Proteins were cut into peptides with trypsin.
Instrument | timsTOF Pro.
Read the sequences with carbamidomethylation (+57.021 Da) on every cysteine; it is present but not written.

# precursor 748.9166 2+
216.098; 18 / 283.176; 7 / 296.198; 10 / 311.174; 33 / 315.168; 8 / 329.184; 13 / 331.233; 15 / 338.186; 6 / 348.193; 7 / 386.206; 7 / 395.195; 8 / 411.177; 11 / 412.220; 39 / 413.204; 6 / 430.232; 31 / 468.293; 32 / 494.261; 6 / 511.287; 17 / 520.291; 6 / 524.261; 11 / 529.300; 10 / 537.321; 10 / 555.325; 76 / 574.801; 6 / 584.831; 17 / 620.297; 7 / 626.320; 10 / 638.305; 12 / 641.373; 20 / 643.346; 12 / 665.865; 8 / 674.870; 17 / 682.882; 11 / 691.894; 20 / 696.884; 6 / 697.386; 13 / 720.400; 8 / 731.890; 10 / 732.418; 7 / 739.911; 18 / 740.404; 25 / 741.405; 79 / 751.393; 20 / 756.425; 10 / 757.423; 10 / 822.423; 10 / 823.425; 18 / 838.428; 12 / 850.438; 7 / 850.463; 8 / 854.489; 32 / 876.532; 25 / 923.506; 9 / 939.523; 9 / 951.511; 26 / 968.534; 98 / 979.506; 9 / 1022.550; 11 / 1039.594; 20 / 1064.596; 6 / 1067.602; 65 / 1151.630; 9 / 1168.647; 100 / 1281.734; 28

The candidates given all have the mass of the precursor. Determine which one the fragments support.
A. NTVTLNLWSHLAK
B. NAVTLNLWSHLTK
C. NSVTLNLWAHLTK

Pick A, NTVTLNLWSHLAK. Matches among the b and y ions: 14 for A, 2 for B and 1 for C.

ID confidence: 0.99
Labelled peaks: b2 at 216.10, int(TLN-18) at 311.17, b3 at 315.17, int(TLN) at 329.18, y3 at 331.23, int(WSH) at 411.18, y4 at 468.29, b5-18 at 511.29, int(LWSH) at 524.26, b5 at 529.30, y5-18 at 537.32, y5 at 555.33, b10-18^2+ at 574.80, b6-17 at 626.32, y11^2+ at 641.37, b6 at 643.35, y12-18^2+ at 682.88, y12^2+ at 691.89, prec-18^2+ at 739.91, prec-17^2+ at 740.40, y6 at 741.41, b7 at 756.43, y7 at 854.49, y8-17 at 951.51, y8 at 968.53, y9-17 at 1064.60, y11 at 1281.73